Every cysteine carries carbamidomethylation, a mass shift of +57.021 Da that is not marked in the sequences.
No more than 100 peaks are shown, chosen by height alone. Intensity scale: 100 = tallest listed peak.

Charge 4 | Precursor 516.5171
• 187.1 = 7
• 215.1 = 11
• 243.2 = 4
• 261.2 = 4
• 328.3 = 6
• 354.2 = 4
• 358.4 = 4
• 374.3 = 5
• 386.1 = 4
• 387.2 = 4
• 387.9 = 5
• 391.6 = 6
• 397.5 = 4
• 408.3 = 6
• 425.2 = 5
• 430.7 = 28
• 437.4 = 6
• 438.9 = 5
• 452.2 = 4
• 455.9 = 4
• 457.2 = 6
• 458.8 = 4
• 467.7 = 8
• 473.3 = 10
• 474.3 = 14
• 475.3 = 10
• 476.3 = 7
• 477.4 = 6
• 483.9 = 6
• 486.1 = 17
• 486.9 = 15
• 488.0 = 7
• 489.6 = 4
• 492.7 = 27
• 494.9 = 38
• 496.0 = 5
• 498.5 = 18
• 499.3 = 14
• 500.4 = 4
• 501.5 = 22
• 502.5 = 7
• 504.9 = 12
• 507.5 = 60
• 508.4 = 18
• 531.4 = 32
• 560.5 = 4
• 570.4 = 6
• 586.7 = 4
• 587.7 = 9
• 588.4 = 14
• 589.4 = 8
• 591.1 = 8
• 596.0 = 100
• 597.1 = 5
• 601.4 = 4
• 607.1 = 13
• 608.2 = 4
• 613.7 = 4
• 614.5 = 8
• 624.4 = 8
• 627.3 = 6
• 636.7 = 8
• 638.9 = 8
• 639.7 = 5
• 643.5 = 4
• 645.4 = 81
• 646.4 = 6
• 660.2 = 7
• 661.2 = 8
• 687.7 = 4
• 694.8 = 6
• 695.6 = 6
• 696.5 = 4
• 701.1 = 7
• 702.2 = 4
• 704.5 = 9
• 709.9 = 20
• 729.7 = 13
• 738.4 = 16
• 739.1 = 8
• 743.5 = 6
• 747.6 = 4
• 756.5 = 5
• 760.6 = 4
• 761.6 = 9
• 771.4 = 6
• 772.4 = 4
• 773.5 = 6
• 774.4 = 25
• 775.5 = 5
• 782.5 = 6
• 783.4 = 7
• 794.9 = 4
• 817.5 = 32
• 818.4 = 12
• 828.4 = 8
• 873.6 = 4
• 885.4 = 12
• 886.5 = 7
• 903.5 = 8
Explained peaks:
ion	m/z
y6	747.6
y9^2	531.4
y10^2	596.0
y12^2	709.9
y13^2	738.4
y16^3	607.1
b5	588.4
b7	774.4
b8	873.6
y13^3 or b9-18^2	492.7
b6 or y11^2	645.4
b7 iso1	775.5
Peptide candidates:
  MLTEIGEVENAEPYIRAK	0.99
Elemental formula: C90H147N23O30S | Monoisotopic mass: 2062.0405 Da | Error: -0.6 ppm | Intensity explained: 31% | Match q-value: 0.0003 | Protein: Citrate synthase 2 (citZ, P39120) | Location: 228-245 | Precursor neutral mass: 2062.039 Da | Residues whose order the peaks leave open: M1-L2, T3-I5, N10-E12, P13-K18

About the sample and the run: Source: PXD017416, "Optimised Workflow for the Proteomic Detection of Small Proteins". This one is from Bacillus subtilis subsp. subtilis str. 168. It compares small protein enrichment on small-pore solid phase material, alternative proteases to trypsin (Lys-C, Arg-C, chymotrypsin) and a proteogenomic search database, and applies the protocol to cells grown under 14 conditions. Experimental condition: strain: 168 trp+; material: cells; extract: Lys-C digest; method: LTQ Orbitrap Elite, CID. Protease: trypsin. Note that fragmentation was by CID. Fragment tolerance: 0.5 m/z.